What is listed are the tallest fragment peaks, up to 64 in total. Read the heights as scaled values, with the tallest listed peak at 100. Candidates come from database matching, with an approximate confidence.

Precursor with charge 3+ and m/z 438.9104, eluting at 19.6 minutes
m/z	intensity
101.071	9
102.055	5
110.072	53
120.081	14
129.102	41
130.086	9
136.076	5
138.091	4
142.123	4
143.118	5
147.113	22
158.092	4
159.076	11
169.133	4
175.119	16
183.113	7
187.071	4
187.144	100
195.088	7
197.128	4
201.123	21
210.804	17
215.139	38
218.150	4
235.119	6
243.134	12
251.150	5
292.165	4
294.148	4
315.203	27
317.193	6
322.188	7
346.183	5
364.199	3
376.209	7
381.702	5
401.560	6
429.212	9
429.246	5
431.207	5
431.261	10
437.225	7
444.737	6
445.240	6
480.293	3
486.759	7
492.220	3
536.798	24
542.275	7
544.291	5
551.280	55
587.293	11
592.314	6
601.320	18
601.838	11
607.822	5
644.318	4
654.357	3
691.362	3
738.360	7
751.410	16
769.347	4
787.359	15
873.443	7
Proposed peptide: LEALHPHEQLK [0.99]
Modified residues: none; Molecular formula: C59H95N17O17; Precursor error: +0.1 ppm; Matched intensity: 37%; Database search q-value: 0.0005; Taxon: Bacillus subtilis; Measured neutral mass: 1313.709 Da; Stretches of unproven order: A3-L4, H7-L10
Annotation:
* 147.113 = y1 +K
* 654.357 = y5
* 751.410 = y6 +P
* 376.209 = y6^2+
* 444.737 = y7^2+ +H
* 536.798 = y9^2+ +AL
* 601.320 = y10^2+ +E
* 243.134 = b2 +LE
* 129.102 = y1-H2O
* 130.086 = y1-NH3
* 592.314 = y10-H2O^2+
* 215.139 = a2
* 322.188 = int ALH
* 492.220 = int PHEQ
* 101.071 = Imm-Q
* 102.055 = Imm-E
* 110.072 = Imm-H
* 445.240 = y7^2+ iso1

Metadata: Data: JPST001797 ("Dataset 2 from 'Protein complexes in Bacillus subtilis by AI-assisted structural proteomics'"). Organism: Bacillus subtilis subsp. subtilis str. 168. Recorded for this sample: strain: 168; material: cell debris (insoluble fraction); treatment: in-cell crosslinking with DSSO; fraction: SCX 14. The protease here was trypsin. Instrument = Q Exactive HF.